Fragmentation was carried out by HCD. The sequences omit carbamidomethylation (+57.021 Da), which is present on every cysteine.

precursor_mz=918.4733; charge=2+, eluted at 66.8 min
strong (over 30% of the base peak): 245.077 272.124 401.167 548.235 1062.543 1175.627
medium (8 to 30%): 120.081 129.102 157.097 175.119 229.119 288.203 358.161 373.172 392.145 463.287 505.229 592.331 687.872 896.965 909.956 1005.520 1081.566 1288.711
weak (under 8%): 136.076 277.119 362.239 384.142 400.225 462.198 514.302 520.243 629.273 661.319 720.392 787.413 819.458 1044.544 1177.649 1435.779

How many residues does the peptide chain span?
The peptide is 16 residues long.

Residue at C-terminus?
Lysine, K.

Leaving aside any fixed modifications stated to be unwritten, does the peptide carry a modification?
Yes. Mods: carbamylation on the N-terminus.

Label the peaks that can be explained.
362.24 is y3+ +SKK, 463.29 is y4+ +T, 592.33 is y5+ +E, 720.39 is y6+ +Q, 819.46 is y7+ +V, 1005.52 is y9+ +GE, 1062.54 is y10+ +G, 1175.63 is y11+ +L, 1288.71 is y12+ +L, 1435.78 is y13+ +F, 157.10 is b1+ +(carb)-L, 272.12 is b2+ +D, 401.17 is b3+ +E, 548.24 is b4+ +F, 661.32 is b5+ +L, 129.10 is a1+, 373.17 is a3+, 520.24 is a4+, 909.96 is prec-NH3++, 229.12 is EV internal, 245.08 is DE internal, 277.12 is EF internal, 392.15 is DEF internal, 505.23 is DEFL internal, 120.08 is imm(F)

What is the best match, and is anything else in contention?
(carb)-LDEFLLGGEVQETSKK
Confidence in the match: near certain, 99%

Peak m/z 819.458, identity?
The signal at m/z 819.458 corresponds to y7+, namely the last 7 residues (VQETSKK), charge 1+.

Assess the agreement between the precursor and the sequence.
The expected m/z is 918.4729, making the error +0.4 ppm.